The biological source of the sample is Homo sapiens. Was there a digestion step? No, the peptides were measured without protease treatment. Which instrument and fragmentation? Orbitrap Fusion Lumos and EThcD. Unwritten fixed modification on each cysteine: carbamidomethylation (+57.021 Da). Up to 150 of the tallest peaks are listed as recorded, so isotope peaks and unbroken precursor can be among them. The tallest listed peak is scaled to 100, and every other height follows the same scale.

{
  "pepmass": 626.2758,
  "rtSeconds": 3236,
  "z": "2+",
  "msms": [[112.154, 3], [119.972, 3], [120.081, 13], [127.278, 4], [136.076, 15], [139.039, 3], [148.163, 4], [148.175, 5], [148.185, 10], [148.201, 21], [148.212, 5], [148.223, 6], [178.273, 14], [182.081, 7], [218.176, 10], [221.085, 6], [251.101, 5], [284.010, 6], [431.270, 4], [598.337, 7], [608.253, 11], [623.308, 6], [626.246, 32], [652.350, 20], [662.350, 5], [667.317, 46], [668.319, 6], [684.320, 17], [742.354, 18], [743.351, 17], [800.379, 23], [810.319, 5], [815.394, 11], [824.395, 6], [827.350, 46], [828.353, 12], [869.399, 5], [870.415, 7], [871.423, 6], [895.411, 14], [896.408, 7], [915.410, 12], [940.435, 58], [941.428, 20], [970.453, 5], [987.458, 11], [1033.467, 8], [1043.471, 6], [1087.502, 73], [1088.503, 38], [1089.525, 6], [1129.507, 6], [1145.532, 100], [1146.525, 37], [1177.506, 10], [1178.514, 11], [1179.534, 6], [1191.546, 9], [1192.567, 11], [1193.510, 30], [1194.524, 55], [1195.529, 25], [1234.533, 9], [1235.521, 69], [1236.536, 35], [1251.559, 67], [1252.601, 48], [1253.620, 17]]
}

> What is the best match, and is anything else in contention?
  GTYDGRCIFY | 0.99

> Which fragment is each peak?
182.081 is y1, 815.394 is y6, 1194.524 is y9, 742.354 is z5, 1178.514 is z9, 810.319 is b7, 667.317 is c6, 827.350 is c7, 940.435 is c8, 1087.502 is c9, 1177.506 is y9-NH3, 800.379 is z6+H, 915.410 is z7+H, 1251.559 is precursor, 120.081 is imm(F), 136.076 is imm(Y), 668.319 is c6 M+1, 743.351 is z5 M+1, 828.353 is c7 M+1, 1088.503 is c9 M+1, 1195.529 is y9 M+1